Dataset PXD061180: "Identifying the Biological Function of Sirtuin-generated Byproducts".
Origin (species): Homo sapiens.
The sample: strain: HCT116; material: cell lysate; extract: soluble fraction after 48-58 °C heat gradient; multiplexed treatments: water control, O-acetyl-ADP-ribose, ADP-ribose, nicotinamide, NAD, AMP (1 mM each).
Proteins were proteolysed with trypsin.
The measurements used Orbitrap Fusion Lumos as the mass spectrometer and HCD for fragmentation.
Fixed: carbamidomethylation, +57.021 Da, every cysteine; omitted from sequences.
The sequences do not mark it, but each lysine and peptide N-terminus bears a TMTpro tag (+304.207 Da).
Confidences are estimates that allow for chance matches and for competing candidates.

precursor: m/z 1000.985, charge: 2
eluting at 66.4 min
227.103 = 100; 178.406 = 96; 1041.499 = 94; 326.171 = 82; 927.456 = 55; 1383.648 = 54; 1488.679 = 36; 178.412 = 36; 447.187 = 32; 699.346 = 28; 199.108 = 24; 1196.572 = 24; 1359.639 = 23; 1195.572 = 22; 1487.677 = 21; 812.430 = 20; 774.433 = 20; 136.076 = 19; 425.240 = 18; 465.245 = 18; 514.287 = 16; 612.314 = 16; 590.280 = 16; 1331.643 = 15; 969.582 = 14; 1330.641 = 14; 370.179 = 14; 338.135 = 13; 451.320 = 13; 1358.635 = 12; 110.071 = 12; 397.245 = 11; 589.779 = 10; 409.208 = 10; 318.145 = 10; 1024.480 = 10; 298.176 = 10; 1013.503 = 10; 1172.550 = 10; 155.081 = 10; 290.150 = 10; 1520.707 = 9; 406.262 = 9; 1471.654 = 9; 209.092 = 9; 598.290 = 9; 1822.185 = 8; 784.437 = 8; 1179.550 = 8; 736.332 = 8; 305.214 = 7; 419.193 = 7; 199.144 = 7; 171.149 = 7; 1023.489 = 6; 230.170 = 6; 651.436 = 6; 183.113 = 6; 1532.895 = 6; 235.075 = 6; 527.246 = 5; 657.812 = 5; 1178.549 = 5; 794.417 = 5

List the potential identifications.
CFSIDNPGYEPEVVA
Certainty: almost certain, 99%

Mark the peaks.
136.076: imm Y | 305.214: tag ion | 318.145: PGY internal | 326.171: PEV internal | 425.240: PEVV internal | 447.187: PGYE internal | 465.245: b1 | 514.287: y5 | 612.314: b2 | 699.346: b3 | 784.437: a4 | 794.417: b4-H2O | 812.430: b4 | 927.456: b5 | 1013.503: a6 | 1023.489: b6-H2O | 1024.480: b6-NH3 | 1041.499: b6 | 1178.549: b8-NH3 | 1195.572: b8 | 1196.572: b8 M+1 | 1330.641: a9 | 1331.643: a9 M+1 | 1358.635: b9 | 1487.677: b10 | 1488.679: b10 M+1

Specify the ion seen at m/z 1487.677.
At m/z 1487.677: b10, corresponding to the first 10 residues (CFSIDNPGYE), charge 1+.

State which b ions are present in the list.
b1, b2, b3, b4, b5, b6, b8, b9 and b10.

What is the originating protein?
WD repeat-containing protein 1 (WDR1, O75083), residues 438 to 452.